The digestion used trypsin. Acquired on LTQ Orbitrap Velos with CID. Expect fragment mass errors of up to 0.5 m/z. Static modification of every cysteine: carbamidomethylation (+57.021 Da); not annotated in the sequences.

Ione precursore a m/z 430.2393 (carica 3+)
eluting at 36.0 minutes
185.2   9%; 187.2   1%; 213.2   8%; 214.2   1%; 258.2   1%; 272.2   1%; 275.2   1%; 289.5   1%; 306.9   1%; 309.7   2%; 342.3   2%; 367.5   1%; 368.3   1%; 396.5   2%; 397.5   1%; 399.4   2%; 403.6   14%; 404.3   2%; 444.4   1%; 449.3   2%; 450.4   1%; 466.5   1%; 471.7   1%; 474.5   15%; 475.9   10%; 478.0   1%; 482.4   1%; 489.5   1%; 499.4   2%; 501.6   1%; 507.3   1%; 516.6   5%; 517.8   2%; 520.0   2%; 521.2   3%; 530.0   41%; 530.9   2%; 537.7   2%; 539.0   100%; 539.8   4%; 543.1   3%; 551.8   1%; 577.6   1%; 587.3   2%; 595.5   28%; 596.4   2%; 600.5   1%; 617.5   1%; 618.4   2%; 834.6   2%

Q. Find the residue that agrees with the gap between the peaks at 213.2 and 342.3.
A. A gap of 129.1 fits glutamate (E), residue mass 129.0.

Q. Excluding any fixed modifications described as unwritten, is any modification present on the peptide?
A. Nope.

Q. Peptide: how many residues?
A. Residue count: 11.

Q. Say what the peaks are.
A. 309.7 y5++ | 474.5 y8++ | 539.0 y9++ | 595.5 y10++ | 213.2 b2+ | 342.3 b3+ | 530.0 y9-H2O++ | 185.2 a2+

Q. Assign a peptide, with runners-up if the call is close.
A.
1. VLELTDDDIKK (confidence 99%)

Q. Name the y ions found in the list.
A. y5, y8, y9 and y10.